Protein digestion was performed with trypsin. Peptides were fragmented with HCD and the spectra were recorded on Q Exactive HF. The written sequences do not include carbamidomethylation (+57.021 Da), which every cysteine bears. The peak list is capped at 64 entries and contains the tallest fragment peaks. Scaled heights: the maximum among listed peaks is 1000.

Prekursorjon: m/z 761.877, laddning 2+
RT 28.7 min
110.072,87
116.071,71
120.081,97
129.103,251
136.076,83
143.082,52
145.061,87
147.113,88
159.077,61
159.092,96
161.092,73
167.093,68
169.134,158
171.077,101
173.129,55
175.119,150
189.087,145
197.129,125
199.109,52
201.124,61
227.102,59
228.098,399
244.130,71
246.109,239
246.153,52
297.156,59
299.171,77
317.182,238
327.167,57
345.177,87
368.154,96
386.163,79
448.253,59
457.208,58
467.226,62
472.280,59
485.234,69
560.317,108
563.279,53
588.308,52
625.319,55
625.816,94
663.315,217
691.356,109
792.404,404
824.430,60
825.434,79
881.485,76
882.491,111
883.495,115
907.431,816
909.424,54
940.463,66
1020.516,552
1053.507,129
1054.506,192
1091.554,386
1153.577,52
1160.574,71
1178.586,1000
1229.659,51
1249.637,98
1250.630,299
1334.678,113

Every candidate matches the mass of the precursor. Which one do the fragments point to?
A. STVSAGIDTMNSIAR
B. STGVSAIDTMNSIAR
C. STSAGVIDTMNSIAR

Best fit: B
Counting the matched b and y ions gives 9 for A, 13 for B and 9 for C.

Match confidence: high, 99%
Annotation: [(159.077, "internal TG"), (161.092, "a(2)"), (171.077, "b(2)-H2O"), (173.129, "internal SI-CO"), (175.119, "y(1)"), (189.087, "b(2)"), (201.124, "internal SI"), (228.098, "b(3)-H2O"), (244.130, "internal GVS"), (246.109, "b(3)"), (246.153, "y(2)"), (317.182, "a(4)"), (327.167, "b(4)-H2O"), (345.177, "b(4)"), (485.234, "b(6)-H2O"), (560.317, "y(5)"), (691.356, "y(6)"), (792.404, "y(7)"), (907.431, "y(8)"), (1020.516, "y(9)"), (1091.554, "y(10)"), (1160.574, "y(11)-H2O"), (1178.586, "y(11)"), (1334.678, "y(13)")]